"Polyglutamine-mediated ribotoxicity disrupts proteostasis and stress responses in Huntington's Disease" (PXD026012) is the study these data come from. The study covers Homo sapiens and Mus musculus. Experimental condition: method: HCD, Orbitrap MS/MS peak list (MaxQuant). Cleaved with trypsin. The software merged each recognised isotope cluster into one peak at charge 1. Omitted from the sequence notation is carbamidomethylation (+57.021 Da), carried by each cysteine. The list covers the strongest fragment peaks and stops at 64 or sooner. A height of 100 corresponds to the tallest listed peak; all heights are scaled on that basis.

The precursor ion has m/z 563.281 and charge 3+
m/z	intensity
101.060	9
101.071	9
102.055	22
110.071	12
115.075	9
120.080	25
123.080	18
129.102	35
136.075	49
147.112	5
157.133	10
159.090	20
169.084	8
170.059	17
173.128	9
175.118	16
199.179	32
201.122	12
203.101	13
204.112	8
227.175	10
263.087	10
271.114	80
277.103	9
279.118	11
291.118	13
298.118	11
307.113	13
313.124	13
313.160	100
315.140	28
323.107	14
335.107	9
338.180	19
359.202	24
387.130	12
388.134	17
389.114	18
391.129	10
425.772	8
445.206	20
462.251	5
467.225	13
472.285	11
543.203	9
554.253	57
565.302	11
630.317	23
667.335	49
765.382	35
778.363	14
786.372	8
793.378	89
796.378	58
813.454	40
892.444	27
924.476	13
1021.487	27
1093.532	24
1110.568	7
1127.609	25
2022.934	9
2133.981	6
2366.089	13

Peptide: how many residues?
Length: 14 residues.

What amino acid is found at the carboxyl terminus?
The residue is arginine (R).

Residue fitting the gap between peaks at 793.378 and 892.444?
It works out to 99.066, which fits valine (V) (residue mass 99.068).

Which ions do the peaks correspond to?
175.118 is y1 +R, 338.180 is y2 +Y, 467.225 is y3 +E, 554.253 is y4 +S, 667.335 is y5 +L, 796.378 is y6 +E, 630.317 is b6, 793.378 is b7 +Y, 892.444 is b8 +V, 1021.487 is b9 +E, 778.363 is y6-H2O, 157.133 is a2, 765.382 is a7, 102.055 is imm. E, 136.075 is imm. Y

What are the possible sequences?
ALRSDSYVELSEYR (99%)

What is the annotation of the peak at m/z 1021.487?
Peak m/z 1021.487 -> b9: the first 9 residues (ALRSDSYVE), charge 1+.

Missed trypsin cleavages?
Count: 1. Location: after R3.